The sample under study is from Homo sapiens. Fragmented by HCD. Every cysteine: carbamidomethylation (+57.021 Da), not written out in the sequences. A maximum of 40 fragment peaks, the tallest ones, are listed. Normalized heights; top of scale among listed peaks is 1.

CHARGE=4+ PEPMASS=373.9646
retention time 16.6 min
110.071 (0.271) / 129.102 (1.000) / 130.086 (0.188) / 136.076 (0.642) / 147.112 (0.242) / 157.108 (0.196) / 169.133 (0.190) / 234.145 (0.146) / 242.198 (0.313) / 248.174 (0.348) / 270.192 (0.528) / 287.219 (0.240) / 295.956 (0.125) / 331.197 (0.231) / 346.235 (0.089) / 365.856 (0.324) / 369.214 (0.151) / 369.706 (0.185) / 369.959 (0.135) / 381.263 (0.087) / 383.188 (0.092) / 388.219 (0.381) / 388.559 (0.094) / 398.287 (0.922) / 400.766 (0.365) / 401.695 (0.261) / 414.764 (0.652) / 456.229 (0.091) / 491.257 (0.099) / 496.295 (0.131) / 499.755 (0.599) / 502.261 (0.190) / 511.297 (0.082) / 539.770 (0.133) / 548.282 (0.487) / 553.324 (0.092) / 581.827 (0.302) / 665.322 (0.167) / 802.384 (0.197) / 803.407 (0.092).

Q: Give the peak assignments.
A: 129.10 (y1-H2O), 398.29 (b3), 414.76 (b7++), 136.08 (imm. Y), 499.76 (y9++), 270.19 (b2), 548.28 (y10++), 388.22 (y4), 248.17 (b4++), 365.86 (y10+++), 242.20 (a2), 581.83 (b10++), 110.07 (imm. H), 401.70 (y7++), 147.11 (y1), 331.20 (y3), 802.38 (y7), 502.26 (y5), 130.09 (y1-NH3), 369.71 (precursor-NH3++++), 665.32 (y6), 369.21 (b9+++), 234.15 (y2), 369.96 (precursor-NH3++++ isotope), 539.77 (y10-NH3++), 496.30 (b8++), 346.24 (b6++), 381.26 (b3-NH3)

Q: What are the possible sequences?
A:
  RLKPPVHYNGPSK (99%)

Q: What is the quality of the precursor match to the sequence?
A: Theoretical m/z = 373.9650, thus error = -1.2 ppm.

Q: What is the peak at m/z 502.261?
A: The ion at m/z 502.261 is y5, corresponding to the last 5 residues (NGPSK), charge 1+.

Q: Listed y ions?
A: y1, y2, y3, y4, y5, y6, y7, y9 and y10.